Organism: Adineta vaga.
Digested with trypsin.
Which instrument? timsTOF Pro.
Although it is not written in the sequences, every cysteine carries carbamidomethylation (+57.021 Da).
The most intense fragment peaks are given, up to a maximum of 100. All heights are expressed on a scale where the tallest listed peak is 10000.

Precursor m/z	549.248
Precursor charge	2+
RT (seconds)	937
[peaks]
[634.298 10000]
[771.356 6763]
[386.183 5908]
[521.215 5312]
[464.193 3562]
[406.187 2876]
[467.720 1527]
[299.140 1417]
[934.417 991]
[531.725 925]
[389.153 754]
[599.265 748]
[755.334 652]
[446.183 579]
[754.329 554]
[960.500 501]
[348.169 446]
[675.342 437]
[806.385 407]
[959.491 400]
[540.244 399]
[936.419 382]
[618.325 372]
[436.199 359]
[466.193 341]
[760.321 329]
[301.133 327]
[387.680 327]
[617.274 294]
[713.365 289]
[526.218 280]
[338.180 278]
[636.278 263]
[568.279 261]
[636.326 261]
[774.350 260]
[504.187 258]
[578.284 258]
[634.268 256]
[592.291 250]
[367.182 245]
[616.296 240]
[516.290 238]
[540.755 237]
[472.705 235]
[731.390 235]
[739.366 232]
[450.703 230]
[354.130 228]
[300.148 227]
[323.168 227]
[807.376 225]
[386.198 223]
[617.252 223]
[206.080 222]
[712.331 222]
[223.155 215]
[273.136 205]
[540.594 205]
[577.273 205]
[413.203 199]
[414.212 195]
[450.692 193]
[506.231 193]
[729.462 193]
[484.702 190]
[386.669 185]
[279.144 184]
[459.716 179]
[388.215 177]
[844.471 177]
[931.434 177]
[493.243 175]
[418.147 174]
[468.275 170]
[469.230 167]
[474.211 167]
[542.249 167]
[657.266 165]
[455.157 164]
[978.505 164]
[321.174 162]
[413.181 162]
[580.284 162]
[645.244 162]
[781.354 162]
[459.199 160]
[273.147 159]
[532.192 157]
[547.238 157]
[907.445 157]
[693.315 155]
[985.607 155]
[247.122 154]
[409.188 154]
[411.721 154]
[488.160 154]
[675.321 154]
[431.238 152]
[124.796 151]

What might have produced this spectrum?
YYHLDCAR [secure]

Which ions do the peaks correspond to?
299.140,a2
386.183,y6 2+
406.187,y3
414.212,internal YHL
436.199,a3
446.183,b3-H2O
459.199,y7-NH3 2+
464.193,b3
467.720,y7 2+
504.187,y4-NH3
521.215,y4
540.244,parent-H2O 2+
577.273,b4
617.274,y5-NH3
634.298,y5
754.329,y6-NH3
771.356,y6
934.417,y7

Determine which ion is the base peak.
You are looking at y5 at m/z 634.298, which corresponds to the last 5 residues (LDCAR), charge 1+.

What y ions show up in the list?
y3, y4, y5, y6 and y7.

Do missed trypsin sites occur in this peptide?
Count: 0.